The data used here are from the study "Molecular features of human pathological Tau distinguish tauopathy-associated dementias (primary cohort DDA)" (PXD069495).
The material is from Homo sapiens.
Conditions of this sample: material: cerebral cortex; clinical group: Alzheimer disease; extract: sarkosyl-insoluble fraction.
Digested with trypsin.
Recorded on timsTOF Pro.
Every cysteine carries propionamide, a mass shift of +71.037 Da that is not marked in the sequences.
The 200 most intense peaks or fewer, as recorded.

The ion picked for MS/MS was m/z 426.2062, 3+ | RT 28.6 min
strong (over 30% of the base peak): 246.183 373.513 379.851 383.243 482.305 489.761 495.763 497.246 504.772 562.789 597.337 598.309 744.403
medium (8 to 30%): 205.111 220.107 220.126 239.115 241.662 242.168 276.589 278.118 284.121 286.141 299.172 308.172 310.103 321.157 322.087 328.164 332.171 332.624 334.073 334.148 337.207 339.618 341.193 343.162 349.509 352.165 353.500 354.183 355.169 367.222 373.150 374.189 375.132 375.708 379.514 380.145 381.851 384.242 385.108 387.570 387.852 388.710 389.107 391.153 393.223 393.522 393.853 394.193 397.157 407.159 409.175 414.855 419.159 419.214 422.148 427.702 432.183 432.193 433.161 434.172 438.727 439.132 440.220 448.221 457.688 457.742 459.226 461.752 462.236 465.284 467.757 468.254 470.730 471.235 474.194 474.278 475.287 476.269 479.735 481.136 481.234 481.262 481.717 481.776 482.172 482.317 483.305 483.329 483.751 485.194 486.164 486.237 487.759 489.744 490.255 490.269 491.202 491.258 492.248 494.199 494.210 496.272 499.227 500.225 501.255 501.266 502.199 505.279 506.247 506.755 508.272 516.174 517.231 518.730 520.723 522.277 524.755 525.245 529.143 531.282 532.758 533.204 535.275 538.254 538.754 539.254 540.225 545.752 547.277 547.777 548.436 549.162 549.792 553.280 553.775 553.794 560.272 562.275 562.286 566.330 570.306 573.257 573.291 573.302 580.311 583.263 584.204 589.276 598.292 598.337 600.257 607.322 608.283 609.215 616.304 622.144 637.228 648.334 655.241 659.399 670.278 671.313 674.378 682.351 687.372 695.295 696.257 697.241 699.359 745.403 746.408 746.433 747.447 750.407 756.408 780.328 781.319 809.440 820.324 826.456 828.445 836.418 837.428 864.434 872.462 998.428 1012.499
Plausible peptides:
1) NPSSM[Oxidation]FDVHVK [very likely]
PTMs: oxidation on M5 | Formula: C55H85N15O18S | Calculated monoisotopic mass: 1275.5918 Da | Precursor mass error: +3.9 ppm | Cleavages seen: 6 of 10 | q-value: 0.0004 | Protein match: Glycogen phosphorylase, brain form (PYGB, P11216) | Order not fixed by the main ion series: N1-S3, S4-M5, V10-K11
Assigned peaks: 246.183 [y2 +VK] | 383.243 [y3 +H] | 482.305 [y4 +V] | 241.662 [y4++] | 597.337 [y5 +D] | 299.172 [y5++] | 744.403 [y6 +F] | 489.744 [y8++ +SM[Oxidation]] | 533.204 [b5] | 465.284 [y4-NH3] | 580.311 [y5-NH3] | 457.742 [y8-CH4SO++] | 481.234 [y8-NH3++] | 516.174 [b5-NH3] | 352.165 [int(DVH)] | 419.159 [int(PSSM[Oxidation])] | 483.305 [y4 isotope] | 598.337 [y5 isotope] | 745.403 [y6 isotope] | 746.408 [y6 2nd isotope]